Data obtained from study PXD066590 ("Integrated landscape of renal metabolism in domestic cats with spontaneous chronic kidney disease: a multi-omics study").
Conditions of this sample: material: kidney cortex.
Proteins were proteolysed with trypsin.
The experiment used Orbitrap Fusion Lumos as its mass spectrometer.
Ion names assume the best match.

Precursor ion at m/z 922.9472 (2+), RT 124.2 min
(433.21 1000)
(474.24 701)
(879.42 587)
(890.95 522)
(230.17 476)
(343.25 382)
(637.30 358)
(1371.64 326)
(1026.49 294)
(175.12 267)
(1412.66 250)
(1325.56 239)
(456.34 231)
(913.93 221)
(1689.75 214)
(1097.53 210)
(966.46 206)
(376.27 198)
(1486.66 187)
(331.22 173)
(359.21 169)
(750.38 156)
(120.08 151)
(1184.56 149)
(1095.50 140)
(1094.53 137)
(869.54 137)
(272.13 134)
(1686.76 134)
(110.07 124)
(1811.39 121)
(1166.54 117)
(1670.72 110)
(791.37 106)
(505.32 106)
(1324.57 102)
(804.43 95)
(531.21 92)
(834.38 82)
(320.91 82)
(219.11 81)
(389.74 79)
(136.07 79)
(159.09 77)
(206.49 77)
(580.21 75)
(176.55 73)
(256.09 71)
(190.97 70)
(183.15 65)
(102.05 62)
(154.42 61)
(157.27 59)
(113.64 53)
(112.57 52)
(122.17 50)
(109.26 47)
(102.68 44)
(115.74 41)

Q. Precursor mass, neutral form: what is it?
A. That works out to 1843.880 Da: (m/z − 1.00728) × 2.

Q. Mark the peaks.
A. 175.12 (y1); 433.21 (y4); 966.46 (y9); 1095.50 (y10); 1371.64 (y12); 1486.66 (y13); 359.21 (b1); 474.24 (b2); 637.30 (b3); 750.38 (b4); 879.42 (b5); 1026.49 (b6); 1097.53 (b7); 1184.56 (b8); 1412.66 (b10); 272.13 (y2-NH3); 531.21 (y5-NH3); 1166.54 (b8-H2O); 331.22 (a1); 913.93 (parent-H2O^2+); 219.11 (internal FA); 102.05 (immonium E); 120.08 (immonium F); 136.07 (immonium Y); 230.17 (whole tag)

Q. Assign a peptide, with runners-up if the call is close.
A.
1) [+229.1629]-EDYIEFASLDGSNR - 0.99